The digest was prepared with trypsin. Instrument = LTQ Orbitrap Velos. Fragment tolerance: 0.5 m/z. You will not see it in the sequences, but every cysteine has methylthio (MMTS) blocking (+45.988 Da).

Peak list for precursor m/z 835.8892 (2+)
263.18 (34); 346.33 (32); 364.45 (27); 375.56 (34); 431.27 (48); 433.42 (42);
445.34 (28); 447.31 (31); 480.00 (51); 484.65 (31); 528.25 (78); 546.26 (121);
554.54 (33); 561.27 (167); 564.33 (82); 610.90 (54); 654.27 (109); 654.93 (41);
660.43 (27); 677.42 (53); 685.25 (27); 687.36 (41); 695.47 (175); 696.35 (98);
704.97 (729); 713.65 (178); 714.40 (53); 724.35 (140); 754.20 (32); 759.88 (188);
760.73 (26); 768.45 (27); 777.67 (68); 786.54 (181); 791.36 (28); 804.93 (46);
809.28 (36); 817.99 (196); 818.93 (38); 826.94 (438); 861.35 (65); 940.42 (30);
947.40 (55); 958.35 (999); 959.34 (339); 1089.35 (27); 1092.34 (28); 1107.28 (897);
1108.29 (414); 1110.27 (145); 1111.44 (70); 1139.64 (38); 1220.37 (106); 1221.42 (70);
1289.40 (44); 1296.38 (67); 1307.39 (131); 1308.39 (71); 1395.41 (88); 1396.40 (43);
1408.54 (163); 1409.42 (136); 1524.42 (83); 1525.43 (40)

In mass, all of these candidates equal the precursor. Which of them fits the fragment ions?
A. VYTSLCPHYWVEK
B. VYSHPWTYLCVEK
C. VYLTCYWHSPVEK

A fits best.

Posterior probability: 0.99
What each peak is: 561.27 y4, 724.35 y5 +Y, 861.35 y6 +H, 431.27 y6²⁺, 958.35 y7 +P, 1107.28 y8 +C, 1220.37 y9 +L, 610.90 y9²⁺, 1307.39 y10 +S, 654.27 y10²⁺, 1408.54 y11 +T, 704.97 y11²⁺, 786.54 y12²⁺ +Y, 263.18 b2 +VY, 564.33 b5 +TSL, 947.40 b8 +CPH, 1110.27 b9 +Y, 1296.38 b10 +W, 1395.41 b11 +V, 1524.42 b12 +E, 940.42 y7-H2O, 1089.35 y8-H2O, 1289.40 y10-H2O, 546.26 b5-H2O, 1092.34 b9-H2O, 685.25 a6, 826.94 precursor-H2O²⁺, 959.34 y7 iso1, 1108.29 y8 iso1, 1111.44 b9 iso1, 1221.42 y9 iso1, 1308.39 y10 iso1, 1396.40 b11 iso1, 1409.42 y11 iso1, 1525.43 b12 iso1